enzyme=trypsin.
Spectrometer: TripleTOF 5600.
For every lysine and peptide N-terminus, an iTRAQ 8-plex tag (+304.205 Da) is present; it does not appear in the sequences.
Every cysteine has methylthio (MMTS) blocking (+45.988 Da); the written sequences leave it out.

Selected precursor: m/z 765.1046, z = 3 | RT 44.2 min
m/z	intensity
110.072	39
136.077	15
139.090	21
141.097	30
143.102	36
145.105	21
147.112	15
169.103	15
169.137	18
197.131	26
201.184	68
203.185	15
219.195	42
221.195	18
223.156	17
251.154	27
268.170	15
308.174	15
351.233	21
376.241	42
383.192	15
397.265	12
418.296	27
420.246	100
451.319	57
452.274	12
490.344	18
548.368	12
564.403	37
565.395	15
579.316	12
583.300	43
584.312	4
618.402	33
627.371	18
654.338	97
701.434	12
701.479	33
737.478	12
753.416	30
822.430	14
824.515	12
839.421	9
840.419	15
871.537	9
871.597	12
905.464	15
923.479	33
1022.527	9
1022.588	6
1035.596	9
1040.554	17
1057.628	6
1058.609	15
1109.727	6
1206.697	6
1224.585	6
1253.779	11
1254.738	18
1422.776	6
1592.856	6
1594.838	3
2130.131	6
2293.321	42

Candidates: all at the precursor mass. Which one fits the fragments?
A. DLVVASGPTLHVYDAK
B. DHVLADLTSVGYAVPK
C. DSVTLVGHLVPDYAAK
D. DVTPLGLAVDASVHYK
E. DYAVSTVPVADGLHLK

The answer is E. b and y ion matches: 2 for A, 3 for B, 2 for C, 2 for D and 11 for E.

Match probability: 99%
Assignments:
y(1): 451.319
y(2): 564.403
y(3)(2+): 351.233
y(7): 1057.628
y(9)(2+): 627.371
b(1): 420.246
b(2): 583.300
b(3): 654.338
b(4): 753.416
b(7): 1040.554
b(13): 1592.856
b(5)-18: 822.430
b(6)-18: 923.479
b(7)-18: 1022.527
internal PVAD: 383.192
imm(H): 110.072
imm(Y): 136.077